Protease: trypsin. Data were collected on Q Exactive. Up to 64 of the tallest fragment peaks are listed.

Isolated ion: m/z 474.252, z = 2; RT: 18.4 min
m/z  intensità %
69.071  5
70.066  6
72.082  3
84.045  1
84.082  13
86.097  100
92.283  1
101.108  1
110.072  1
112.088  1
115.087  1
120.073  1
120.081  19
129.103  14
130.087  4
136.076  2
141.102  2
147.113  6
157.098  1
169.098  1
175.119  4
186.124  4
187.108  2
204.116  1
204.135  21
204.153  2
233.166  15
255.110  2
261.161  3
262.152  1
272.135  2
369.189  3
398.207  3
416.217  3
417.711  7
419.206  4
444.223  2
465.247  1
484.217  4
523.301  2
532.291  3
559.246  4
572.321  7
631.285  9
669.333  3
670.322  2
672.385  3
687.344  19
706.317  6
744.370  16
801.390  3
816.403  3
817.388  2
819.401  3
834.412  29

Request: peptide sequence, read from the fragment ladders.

Neutral mass 946.489 Da (precursor m/z 474.252, 2+).

The y ladder begins at 19.018 (water plus a proton) and is read from the C-terminus:
y1 147.113: +128.095 = K
y2 204.135: +57.022 = G
y4 416.217: +212.082 = possibly D + P (order not shown)
y5 572.321: +156.104 = R
y6 687.344: +115.023 = D
y7 834.412: +147.068 = F
Final y -> MH+: 113.08 = L/I

The b-ion series, read from the N-terminus, with a start of 1.007 (one proton):
b2 261.161: +260.154 = possibly F + L/I (order not shown)
b4 532.291: +271.130 = possibly D + R (order not shown)
b6 744.370: +212.079 = possibly D + P (order not shown)
b7 801.390: +57.020 = G
Final b -> MH+ less water: 128.10 = K

These steps get as far as LFDR{212.079}GK, leaving the gaps open. Each L may be isoleucine.

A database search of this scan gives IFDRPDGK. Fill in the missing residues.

212.079 Da is PD, whose residues add up to 212.080.
Total: 946.487 Da calculated, 946.489 Da from the precursor.

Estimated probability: 0.99
Peak assignments:
147.113: y1
204.135: y2
416.217: y4
572.321: y5
687.344: y6
834.412: y7
417.711: y7^2
261.161: b2
532.291: b4
744.370: b6
801.390: b7
129.103: y1-H2O
130.087: y1-NH3
186.124: y2-H2O
187.108: y2-NH3
398.207: y4-H2O
669.333: y6-H2O
670.322: y6-NH3
816.403: y7-H2O
817.388: y7-NH3
233.166: a2
465.247: precursor-H2O^2
272.135: int. DR
369.189: int. DRP
419.206: int. FDR
484.217: int. DRPD
70.066: imm. P
84.082: imm. K-NH3
86.097: imm. L/I
101.108: imm. K
112.088: imm. R-NH3
120.081: imm. F